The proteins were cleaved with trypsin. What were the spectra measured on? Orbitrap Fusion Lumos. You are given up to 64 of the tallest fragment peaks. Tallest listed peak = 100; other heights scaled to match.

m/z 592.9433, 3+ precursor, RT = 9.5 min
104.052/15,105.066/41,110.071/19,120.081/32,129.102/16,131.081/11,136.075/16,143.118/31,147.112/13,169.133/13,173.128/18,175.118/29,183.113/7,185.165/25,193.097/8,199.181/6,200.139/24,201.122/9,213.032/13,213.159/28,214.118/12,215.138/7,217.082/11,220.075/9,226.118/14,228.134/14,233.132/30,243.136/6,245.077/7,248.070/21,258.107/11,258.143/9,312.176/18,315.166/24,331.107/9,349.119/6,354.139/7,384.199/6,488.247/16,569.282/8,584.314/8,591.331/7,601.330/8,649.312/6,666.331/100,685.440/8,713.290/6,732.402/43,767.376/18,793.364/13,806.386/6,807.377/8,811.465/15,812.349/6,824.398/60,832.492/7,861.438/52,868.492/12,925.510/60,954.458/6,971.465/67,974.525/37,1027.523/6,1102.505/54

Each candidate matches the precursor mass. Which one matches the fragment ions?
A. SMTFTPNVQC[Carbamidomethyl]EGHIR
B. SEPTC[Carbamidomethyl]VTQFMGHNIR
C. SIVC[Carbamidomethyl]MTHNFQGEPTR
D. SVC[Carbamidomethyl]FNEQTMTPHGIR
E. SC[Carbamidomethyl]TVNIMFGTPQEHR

Answer E: SC[Carbamidomethyl]TVNIMFGTPQEHR. Matched b and y ion counts: 1 for A, 2 for B, 2 for C, 1 for D and 10 for E.

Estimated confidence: 0.99
Peak assignments:
mz,ion
175.118,y1
312.176,y2
569.282,y4
666.331,y5
767.376,y6
824.398,y7
971.465,y8
1102.505,y9
248.070,b2
349.119,b3
649.312,y5-NH3
806.386,y7-H2O
807.377,y7-NH3
331.107,b3-H2O
220.075,a2
173.128,int. TV-CO
183.113,int. TV-H2O
200.139,int. NI-CO
201.122,int. TV
214.118,int. VN
226.118,int. PQ
228.134,int. NI
258.107,int. QE
315.166,int. TVN
104.052,imm. M
110.071,imm. H
120.081,imm. F